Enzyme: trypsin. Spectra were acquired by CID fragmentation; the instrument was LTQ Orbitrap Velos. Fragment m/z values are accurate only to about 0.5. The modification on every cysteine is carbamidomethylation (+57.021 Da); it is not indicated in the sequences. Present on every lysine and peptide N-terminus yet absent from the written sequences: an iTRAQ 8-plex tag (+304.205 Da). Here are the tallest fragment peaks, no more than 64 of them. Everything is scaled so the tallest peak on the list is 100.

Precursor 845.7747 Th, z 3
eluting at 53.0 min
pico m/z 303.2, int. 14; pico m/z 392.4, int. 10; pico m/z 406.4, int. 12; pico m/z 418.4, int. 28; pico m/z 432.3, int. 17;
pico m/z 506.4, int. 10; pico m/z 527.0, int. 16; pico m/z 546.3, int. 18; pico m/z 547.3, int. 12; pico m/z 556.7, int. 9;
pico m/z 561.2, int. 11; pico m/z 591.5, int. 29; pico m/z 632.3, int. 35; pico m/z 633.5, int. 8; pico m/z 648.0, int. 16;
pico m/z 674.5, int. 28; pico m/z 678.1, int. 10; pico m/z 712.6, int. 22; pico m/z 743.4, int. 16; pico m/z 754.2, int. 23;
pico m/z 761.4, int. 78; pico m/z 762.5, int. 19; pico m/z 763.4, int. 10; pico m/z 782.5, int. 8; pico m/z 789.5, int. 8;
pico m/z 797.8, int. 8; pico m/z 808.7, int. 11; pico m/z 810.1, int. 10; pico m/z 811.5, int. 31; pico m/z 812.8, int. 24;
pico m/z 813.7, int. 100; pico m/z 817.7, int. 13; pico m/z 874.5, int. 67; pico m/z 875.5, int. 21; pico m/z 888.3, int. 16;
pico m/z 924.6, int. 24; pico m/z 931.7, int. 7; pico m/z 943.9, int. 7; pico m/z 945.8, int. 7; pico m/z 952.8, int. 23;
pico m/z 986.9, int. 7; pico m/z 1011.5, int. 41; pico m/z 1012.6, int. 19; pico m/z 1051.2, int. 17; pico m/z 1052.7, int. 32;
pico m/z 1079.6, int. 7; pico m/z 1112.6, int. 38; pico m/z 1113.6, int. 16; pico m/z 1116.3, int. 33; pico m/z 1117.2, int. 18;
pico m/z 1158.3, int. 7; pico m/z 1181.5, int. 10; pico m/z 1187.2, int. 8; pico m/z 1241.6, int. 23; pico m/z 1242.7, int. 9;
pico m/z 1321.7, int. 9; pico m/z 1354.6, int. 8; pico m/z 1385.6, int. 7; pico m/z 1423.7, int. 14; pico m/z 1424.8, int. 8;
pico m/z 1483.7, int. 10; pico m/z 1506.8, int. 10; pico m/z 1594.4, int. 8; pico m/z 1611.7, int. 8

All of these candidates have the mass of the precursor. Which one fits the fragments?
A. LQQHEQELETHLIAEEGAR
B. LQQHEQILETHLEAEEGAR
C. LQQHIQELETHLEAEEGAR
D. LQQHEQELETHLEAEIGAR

Choose C, LQQHIQELETHLEAEEGAR.

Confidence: 0.99
Ion assignments: {"y3": 303.2, "b4²⁺": 406.4, "b1": 418.4, "y4": 432.3, "y9²⁺": 506.4, "b6²⁺": 527.0, "b2": 546.3, "y10²⁺": 556.7, "y5": 561.2, "b7²⁺": 591.5, "y6": 632.3, "y6 13C": 633.5, "b8²⁺": 648.0, "b3": 674.5, "y12²⁺": 678.1, "b9²⁺": 712.6, "y7-H2O": 743.4, "b10-H2O²⁺": 754.2, "y7": 761.4, "y7 13C": 762.5, "b4": 811.5, "y8": 874.5, "y8 13C": 875.5, "b12²⁺": 888.3, "b5": 924.6, "y16²⁺": 931.7, "b13²⁺": 952.8, "y9": 1011.5, "y9 13C": 1012.6, "b6 or b15²⁺": 1052.7, "y10": 1112.6, "y10 13C": 1113.6, "b18²⁺ or b7": 1181.5, "y11": 1241.6, "y11 13C": 1242.7, "y12": 1354.6, "b9": 1423.7, "b9 13C": 1424.8, "y13": 1483.7, "y14": 1611.7}